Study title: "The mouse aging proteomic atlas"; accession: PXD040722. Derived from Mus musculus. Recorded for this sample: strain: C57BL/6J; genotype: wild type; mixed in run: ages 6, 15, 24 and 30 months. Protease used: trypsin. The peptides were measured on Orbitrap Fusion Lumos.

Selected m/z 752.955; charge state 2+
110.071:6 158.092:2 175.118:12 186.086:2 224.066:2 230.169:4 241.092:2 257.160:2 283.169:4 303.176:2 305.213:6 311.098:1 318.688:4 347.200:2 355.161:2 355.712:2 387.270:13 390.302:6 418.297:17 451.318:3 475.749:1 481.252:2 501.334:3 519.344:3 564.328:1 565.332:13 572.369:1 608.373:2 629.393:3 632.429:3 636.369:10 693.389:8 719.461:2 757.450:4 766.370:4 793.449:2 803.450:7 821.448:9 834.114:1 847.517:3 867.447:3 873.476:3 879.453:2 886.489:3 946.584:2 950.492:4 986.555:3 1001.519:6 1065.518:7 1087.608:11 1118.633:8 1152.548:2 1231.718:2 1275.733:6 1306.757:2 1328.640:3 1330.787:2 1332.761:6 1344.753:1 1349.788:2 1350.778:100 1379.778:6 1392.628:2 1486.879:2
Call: [TMTpro]-ITLSQVGDVLR
How sure: good
Bond coverage: 8 of 10; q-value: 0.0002; Order not fixed by the main ion series: G7-D8, V9-L10
Fragment ions: 158.092 [y(1)-NH3] | 175.118 [y(1)] | 305.213 [whole tag] | 387.270 [y(3)] | 390.302 [a(1)] | 418.297 [b(1)] | 501.334 [b(2)-H2O] | 519.344 [b(2)] | 632.429 [b(3)] | 719.461 [b(4)] | 847.517 [b(5)] | 873.476 [y(8)] | 946.584 [b(6)] | 986.555 [y(9)] | 1087.608 [y(10)] | 1118.633 [b(8)] | 1330.787 [b(10)]